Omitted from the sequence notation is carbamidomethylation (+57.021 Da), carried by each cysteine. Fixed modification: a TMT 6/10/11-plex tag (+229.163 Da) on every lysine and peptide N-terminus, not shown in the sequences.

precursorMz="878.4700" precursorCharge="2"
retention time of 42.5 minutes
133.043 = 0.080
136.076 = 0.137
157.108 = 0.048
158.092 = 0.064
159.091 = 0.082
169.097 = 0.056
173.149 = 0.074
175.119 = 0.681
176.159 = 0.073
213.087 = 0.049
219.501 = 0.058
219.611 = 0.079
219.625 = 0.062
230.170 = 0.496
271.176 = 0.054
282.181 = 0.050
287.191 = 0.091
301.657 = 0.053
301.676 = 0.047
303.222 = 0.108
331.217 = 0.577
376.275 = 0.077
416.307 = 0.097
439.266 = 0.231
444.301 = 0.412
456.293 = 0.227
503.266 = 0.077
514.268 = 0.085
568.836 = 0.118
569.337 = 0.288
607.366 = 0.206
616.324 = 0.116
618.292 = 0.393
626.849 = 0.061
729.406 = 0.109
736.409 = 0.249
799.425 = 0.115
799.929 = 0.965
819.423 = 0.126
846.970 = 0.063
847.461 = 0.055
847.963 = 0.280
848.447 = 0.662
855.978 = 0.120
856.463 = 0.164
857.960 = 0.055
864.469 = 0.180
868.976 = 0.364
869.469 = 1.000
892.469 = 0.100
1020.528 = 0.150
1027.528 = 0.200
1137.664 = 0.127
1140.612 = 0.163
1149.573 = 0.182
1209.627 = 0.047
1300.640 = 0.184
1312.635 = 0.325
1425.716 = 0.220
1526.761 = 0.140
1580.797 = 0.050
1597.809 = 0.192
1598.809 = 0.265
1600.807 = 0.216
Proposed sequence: TIYEQYLCPAIR (near certain, 99%)
Mass error: +1.5 ppm; Matched intensity: 54%; Bonds covered: 9 of 11; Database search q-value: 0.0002; Protein match: Chromosome partitioning protein ParA (DQK91_01730, A0A6P1ZQX6); Protein positions: 236-247; Protein's organism: Oceanidesulfovibrio marinus
Peak labels: 133.043 (immonium C(cam)), 136.076 (immonium Y), 157.108 (y1-H2O), 158.092 (y1-NH3), 169.097 (internal PA), 175.119 (y1), 230.170 (cleaved tag), 271.176 (y2-NH3), 282.181 (internal PAI), 303.222 (a1), 331.217 (b1), 416.307 (a2), 439.266 (y4-NH3), 444.301 (b2), 456.293 (y4), 607.366 (b3), 616.324 (y5), 729.406 (y6), 736.409 (b4), 864.469 (b5), 869.469 (p-H2O^2+), 892.469 (y7), 1020.528 (y8), 1027.528 (b6), 1140.612 (b7), 1149.573 (y9), 1300.640 (b8), 1312.635 (y10), 1425.716 (y11)

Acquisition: The biological source of the sample is Oceanidesulfovibrio marinus. Sample conditions: run type: fraction series; strain: CS1; material: cells. Peptides were produced with trypsin as the protease. Note that the data were acquired on Q Exactive Plus with HCD fragmentation.